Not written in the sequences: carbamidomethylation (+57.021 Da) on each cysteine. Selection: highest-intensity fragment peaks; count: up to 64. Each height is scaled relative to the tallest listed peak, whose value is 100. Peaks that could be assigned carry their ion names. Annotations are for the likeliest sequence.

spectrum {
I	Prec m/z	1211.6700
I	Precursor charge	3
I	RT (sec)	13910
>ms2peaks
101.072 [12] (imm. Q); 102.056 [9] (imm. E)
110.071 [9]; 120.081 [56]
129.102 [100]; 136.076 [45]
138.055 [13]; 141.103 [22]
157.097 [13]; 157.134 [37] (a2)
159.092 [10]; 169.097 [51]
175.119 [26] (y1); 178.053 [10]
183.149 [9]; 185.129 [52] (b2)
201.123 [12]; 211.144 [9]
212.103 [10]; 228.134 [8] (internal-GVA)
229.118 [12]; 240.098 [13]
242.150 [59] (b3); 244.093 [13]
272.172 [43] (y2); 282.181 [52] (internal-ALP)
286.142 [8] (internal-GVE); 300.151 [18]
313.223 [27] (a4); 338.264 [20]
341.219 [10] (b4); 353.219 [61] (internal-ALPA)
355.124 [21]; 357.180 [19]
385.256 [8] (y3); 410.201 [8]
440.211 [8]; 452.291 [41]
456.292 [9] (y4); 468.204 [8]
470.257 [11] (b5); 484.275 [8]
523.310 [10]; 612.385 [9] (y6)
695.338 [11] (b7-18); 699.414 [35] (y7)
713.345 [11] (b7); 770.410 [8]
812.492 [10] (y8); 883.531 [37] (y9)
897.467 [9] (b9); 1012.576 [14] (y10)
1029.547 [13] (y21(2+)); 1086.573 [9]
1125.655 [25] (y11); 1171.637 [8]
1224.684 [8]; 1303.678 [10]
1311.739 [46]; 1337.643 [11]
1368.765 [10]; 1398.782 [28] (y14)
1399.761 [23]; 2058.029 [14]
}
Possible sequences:
1) ALGVEQDLALPAIAVIGDQSSGKSSVLEALSGVALPR selected as M+1 (confidence 90%)
Modifications: none | Matched intensity: 47% | Neutral mass: 3631.988 Da (M+1 peak)

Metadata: Biological source: Homo sapiens. The proteins underwent trypsin digestion. Method used for fragmentation: HCD.